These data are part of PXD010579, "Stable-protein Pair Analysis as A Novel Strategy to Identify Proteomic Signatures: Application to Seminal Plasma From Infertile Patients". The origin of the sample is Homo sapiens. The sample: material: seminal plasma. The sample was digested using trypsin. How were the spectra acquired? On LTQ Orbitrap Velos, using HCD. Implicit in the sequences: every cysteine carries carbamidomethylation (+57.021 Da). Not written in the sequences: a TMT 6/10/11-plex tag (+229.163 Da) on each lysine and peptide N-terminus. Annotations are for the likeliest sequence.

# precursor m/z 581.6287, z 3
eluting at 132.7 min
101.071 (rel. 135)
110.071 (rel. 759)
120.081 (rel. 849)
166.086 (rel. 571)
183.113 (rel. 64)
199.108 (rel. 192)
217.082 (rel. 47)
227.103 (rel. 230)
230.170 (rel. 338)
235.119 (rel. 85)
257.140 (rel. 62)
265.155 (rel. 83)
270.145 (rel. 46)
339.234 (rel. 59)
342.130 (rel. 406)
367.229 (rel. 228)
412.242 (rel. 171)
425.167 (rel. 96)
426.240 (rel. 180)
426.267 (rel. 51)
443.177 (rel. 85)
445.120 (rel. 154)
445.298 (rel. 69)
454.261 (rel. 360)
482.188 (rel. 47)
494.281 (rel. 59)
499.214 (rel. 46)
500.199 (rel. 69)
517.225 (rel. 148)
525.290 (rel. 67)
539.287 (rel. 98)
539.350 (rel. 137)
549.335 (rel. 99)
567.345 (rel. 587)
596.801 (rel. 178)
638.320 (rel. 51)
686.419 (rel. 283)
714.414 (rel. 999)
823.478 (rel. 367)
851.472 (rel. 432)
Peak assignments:
101.071: immonium Q
110.071: immonium H
120.081: immonium F
166.086: y(1)
199.108: internal-PE-CO
217.082: internal-DT
227.103: internal-PE
230.170: whole tag
235.119: internal-HP
265.155: y(2)
339.234: a(1)
342.130: internal-PED
367.229: b(1)
426.240: b(5)(2+)
426.267: a(2)
443.177: internal-PEDT
454.261: b(2)
500.199: internal-PEDTG
539.287: b(7)(2+)
539.350: a(3)
549.335: b(3)-H2O
567.345: b(3)
596.801: b(8)(2+)
638.320: b(9)-H2O(2+)
686.419: a(4)
714.414: b(4)
823.478: a(5)
851.472: b(5)
Top candidate: HSLFHPEDTGQVF, firm, 99%
Elemental formula: C77[13C]4H116N19[15N]O23
Cleavages seen: 9 of 12
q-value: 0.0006
Source protein: Prostate-specific antigen (KLK3, P07288)
Position in protein: 78-90
Species: Homo sapiens
Observed mass: 1741.864 Da
Residues whose order the peaks leave open: P6-E7, T9-Q11